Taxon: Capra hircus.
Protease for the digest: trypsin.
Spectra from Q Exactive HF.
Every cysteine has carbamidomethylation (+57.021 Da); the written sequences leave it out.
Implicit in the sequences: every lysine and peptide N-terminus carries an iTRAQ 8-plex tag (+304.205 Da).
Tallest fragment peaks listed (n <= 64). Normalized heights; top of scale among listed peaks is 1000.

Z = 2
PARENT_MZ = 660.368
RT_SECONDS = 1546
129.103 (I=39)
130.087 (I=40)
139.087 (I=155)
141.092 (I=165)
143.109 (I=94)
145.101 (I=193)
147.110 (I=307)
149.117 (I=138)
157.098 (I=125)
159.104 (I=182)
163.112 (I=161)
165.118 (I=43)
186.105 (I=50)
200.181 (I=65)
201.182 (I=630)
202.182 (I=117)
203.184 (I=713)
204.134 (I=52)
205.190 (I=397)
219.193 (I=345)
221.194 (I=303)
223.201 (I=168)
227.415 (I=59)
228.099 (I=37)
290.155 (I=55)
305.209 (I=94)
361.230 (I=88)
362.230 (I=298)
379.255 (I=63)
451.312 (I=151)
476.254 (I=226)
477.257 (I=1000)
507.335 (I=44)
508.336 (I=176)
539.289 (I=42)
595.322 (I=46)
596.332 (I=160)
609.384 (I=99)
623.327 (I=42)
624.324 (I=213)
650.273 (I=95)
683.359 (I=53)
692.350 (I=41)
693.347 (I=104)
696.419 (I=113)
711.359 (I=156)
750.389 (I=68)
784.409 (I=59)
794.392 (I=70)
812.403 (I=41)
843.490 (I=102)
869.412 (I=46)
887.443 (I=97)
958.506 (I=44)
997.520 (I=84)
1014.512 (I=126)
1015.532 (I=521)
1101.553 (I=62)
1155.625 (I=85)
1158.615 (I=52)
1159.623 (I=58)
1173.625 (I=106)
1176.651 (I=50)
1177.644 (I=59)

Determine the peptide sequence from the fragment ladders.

Precursor (2+) at m/z 660.368: neutral mass 1318.721 Da.

y series read C-terminus first; origin at water plus a proton (19.018):
y1 451.312: +432.294 = K(+304.21)
y2 508.336: +57.024 = G
y3 609.384: +101.048 = T
y4 696.419: +87.035 = S
y5 843.490: +147.071 = F
y6 958.506: +115.016 = D
From the final y ion to the full peptide (MH+): 361.22 = G with the terminal +304.21

b-ion ladder, read starting at the N-terminus, from a single proton (1.007):
b1 362.230: +361.223 = G with the terminal +304.21
b2 477.257: +115.027 = D
b3 624.324: +147.067 = F
b4 711.359: +87.035 = S
b5 812.403: +101.044 = T
b6 869.412: +57.009 = G
Remaining mass between the last b ion and MH+ - H2O: 432.31 = K(+304.21)

Peptide matched to the spectrum: GDFSTGK, computed mass 1318.734 Da.

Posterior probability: 0.99
Marked peaks: y1 at 451.31, y2 at 508.34, y3 at 609.38, y4 at 696.42, y5 at 843.49, y6 at 958.51, b1 at 362.23, b2 at 477.26, b3 at 624.32, b4 at 711.36, b5 at 812.40, b6 at 869.41, b4-H2O at 693.35, b5-H2O at 794.39, a3 at 596.33, a4 at 683.36, a5 at 784.41, intact tag at 305.21